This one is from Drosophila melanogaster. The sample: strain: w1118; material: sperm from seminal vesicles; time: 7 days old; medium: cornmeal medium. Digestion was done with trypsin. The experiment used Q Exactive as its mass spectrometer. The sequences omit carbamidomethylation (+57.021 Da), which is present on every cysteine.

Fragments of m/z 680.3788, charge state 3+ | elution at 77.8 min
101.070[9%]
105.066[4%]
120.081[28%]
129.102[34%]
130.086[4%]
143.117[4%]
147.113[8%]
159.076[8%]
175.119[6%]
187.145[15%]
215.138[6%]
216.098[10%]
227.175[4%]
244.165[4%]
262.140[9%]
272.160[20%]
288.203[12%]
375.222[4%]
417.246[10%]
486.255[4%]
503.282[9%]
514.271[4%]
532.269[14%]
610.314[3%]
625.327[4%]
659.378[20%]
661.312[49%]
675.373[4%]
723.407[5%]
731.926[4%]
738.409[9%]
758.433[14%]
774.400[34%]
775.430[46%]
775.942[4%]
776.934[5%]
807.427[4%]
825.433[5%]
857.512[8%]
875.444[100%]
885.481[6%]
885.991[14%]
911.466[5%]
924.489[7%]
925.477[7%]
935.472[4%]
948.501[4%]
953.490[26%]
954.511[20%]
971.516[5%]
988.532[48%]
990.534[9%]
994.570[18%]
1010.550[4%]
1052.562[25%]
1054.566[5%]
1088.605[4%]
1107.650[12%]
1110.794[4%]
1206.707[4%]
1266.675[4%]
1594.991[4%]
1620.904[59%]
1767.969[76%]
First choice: TGIFASQQVLHVVGVQIDK
ID confidence: confident
Lower-ranked matches: none
Molecular formula: C92H151N25O27; Mass error: -3.2 ppm; Matched intensity: 44%; Backbone bonds with an ion: 15 of 18; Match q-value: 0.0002; Species: Drosophila melanogaster; Neutral mass: 2038.115 Da
Ions assigned: {"147.113": "y1", "262.140": "y2", "375.222": "y3", "503.282": "y4", "659.378": "y6", "758.433": "y7", "857.512": "y8", "994.570": "y9", "1107.650": "y10", "1206.707": "y11", "731.926": "y13^2+", "775.430": "y14^2+", "1620.904": "y15", "1767.969": "y16", "159.076": "b2", "272.160": "b3", "129.102": "y1-H2O", "130.086": "y1-NH3", "486.255": "y4-NH3", "723.407": "y13-NH3^2+", "244.165": "a3", "101.070": "imm. Q", "120.081": "imm. F"}
Probably mixed in: KPPNSTISQVLTIEDELR, 3+, precursor 680.70. Ions: y1 175.119, y2 288.203, y3 417.246, y4 532.269, b6 625.327, y5 661.312, b7 738.409, y6 774.400, y7 875.444, y8 988.532